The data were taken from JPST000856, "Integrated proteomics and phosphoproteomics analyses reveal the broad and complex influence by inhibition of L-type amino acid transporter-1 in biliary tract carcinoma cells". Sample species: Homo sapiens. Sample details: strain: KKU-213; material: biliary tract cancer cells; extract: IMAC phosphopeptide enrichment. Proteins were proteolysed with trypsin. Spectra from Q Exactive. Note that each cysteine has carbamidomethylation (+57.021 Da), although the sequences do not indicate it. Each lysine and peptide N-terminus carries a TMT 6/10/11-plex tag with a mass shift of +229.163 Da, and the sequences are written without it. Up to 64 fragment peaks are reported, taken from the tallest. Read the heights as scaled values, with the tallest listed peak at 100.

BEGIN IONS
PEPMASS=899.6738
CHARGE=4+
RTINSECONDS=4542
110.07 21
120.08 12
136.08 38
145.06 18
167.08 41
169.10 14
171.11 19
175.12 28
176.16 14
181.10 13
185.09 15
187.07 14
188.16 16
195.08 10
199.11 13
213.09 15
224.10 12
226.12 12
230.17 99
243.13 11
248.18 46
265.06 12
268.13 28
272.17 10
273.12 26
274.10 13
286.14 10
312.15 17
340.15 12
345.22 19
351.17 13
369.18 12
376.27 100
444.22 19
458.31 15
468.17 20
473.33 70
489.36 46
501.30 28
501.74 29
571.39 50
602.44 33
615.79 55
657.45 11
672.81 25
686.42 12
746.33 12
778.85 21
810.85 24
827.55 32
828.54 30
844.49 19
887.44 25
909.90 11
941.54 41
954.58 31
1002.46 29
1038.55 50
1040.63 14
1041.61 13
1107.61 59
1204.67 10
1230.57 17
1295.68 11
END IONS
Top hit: RDPSSNDINGGM(ox)EPTPSTVSTPS(ph)PSADLLGLR isolated at M+2 (confidence 85%)
Chemical formula: C143[13C]4H243N41[15N]O58PS
Monoisotopic mass: 3592.6919 Da
Explained intensity: 24%
Observed mass: 3594.666 Da (M+2 peak)
Stretches of unproven order: R1-D2, P3-S23, S25-A26, G30-L31
Assigned peaks: 175.12 = y1, 345.22 = y3, 458.31 = y4, 571.39 = y5, 686.42 = y6, 844.49 = y8, 941.54 = y9, 501.30 = b2, 1107.61 = y11-H3PO4, 1295.68 = y13-H3PO4, 230.17 = intact tag